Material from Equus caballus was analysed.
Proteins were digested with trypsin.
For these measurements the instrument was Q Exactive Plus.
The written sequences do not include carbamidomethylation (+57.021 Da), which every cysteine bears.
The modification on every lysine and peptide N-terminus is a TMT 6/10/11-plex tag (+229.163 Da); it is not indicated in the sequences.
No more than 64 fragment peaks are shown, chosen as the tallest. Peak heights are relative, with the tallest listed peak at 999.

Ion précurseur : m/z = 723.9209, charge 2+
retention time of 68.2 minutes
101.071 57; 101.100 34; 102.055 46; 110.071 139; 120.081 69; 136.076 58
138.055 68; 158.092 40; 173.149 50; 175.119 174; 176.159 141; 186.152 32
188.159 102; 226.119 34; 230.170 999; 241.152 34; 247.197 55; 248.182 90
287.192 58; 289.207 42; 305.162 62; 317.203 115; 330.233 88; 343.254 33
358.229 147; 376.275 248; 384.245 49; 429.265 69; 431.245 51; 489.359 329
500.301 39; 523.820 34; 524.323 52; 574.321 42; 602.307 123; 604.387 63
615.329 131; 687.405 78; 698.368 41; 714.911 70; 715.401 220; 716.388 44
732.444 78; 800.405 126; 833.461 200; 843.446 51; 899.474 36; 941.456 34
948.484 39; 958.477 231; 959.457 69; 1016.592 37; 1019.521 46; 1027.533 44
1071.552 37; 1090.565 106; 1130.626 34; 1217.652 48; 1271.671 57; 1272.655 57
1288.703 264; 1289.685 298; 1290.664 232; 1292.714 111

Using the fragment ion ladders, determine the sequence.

With m/z 723.9209 and charge 2+, the precursor has a neutral mass of 1445.827 Da.

y ladder (C-terminus first), start = water + proton (19.018):
y1 376.275: +357.257 = K(+229.16)
y2 489.359: +113.084 = L/I
y3 604.387: +115.028 = D
y4 732.444: +128.057 = Q
y ion 1016.592: +284.148 = maybe Q + R; order not shown
y ion 1130.626: +114.034 = N
What is left from the last y ion to MH+: 316.21 = S with the terminal +229.16

For the b series, read from the N-terminus and start from a proton (1.007):
b1 317.203: +316.196 = S with the terminal +229.16
b2 431.245: +114.042 = N
b4 602.307: +171.062 = maybe G + N; order not shown
b5 715.401: +113.094 = L/I
b6 843.446: +128.045 = Q
b7 958.477: +115.031 = D
b8 1071.552: +113.075 = L/I
MH+ - H2O - last b ion: 357.27 = K(+229.16)

These steps get as far as SN[gap 171.062]LQDLK, leaving the gaps open. Each L may be isoleucine.

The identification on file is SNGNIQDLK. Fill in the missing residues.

The gap of 171.062 is GN, calculated 171.064.
The whole peptide comes to 1445.824 Da, against 1445.827 measured.

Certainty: very strong, 99%
Identified fragments: 376.275 is y1, 489.359 is y2, 604.387 is y3, 732.444 is y4, 1016.592 is y7, 1130.626 is y8, 317.203 is b1, 431.245 is b2, 602.307 is b4, 715.401 is b5, 843.446 is b6, 958.477 is b7, 1071.552 is b8, 698.368 is b5-17, 941.456 is b7-17, 289.207 is a1, 714.911 is p-18(2+), 101.071 is immonium Q, 230.170 is tag ion